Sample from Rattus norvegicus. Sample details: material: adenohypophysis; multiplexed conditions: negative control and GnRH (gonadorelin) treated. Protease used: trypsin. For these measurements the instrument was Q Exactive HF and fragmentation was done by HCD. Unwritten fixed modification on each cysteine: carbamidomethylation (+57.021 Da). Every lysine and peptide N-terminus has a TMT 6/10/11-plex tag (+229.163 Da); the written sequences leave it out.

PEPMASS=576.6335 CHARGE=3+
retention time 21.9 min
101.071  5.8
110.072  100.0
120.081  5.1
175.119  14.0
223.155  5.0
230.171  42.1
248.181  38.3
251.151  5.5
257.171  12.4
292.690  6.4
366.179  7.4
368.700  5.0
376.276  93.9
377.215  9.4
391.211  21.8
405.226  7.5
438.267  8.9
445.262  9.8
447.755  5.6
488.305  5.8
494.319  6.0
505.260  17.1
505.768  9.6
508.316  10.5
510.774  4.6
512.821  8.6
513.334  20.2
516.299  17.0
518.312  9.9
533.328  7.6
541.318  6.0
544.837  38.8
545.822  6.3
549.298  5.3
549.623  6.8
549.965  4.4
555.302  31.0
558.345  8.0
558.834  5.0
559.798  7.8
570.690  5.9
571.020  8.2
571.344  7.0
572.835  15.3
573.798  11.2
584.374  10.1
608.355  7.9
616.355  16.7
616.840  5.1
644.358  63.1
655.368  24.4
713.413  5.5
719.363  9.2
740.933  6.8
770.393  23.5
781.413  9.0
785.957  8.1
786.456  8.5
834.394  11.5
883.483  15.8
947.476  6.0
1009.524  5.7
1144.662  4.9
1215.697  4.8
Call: TNAQHLDHIM[Oxidation]FR
Chance of being right: 99%
Formula: C72[13C]4H119N22[15N]O21S
Calculated monoisotopic mass: 1726.8776 Da
Error: +0.6 ppm
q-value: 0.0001
Species: Rattus norvegicus
Observed mass: 1726.879 Da
Fragment matches:
* 101.071 = Imm-Q
* 110.072 = Imm-H
* 120.081 = Imm-F
* 175.119 = y1
* 230.171 = whole tag
* 366.179 = int HLD
* 391.211 = b5++
* 405.226 = y3-CH4SO
* 445.262 = b2
* 447.755 = b6++
* 488.305 = a3
* 505.260 = b7++
* 516.299 = b3
* 518.312 = y4-CH4SO
* 555.302 = precursor-CH4SO+++
* 573.798 = b8++
* 644.358 = b4
* 655.368 = y5-CH4SO
* 719.363 = y5
* 770.393 = y6-CH4SO
* 781.413 = b5
* 834.394 = y6
* 883.483 = y7-CH4SO
* 947.476 = y7
* 1009.524 = b7